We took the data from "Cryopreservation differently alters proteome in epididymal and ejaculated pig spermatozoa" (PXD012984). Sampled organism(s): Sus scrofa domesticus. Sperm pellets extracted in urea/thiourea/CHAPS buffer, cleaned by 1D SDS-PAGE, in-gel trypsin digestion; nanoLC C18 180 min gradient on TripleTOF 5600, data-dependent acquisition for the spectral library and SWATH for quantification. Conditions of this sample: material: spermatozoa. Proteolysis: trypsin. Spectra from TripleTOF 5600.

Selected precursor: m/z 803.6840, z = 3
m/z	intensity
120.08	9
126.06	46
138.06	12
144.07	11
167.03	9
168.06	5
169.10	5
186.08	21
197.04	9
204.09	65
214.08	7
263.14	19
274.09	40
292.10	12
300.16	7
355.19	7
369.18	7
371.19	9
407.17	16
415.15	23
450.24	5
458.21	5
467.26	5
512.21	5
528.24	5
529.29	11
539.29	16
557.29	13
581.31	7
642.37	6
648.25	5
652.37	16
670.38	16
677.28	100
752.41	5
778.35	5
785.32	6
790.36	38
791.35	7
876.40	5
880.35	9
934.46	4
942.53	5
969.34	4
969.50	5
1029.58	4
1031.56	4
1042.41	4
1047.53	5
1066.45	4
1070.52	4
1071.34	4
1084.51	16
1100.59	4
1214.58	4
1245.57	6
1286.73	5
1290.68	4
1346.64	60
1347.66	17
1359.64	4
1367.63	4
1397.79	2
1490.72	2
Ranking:
#1 EGLASVLPSDDPF, carrying O-linked sugar of composition HexNAc3Hex1NeuAc1 (+1062.386 Da) at an undetermined site (0.90)
Precursor neutral mass: 2408.030 Da
Interpreted peaks: F immonium at 120.08, oxonium HexNAc fragment at 144.07, oxonium HexNAc-2H2O at 168.06, oxonium HexNAc-H2O at 186.08, oxonium HexNAc at 204.09, y(2) at 263.14, oxonium NeuAc-H2O at 274.09, oxonium NeuAc at 292.10, b(3) at 300.16, b(4) at 371.19, internal-PSDD at 415.15, a(6) at 529.29, b(6)-H2O at 539.29, b(6) at 557.29, b(7)-H2O at 652.37, b(7) at 670.38, y(6) at 677.28, y(7) at 790.36, b(10) at 969.50, b(11) at 1084.51, Y0 at 1346.64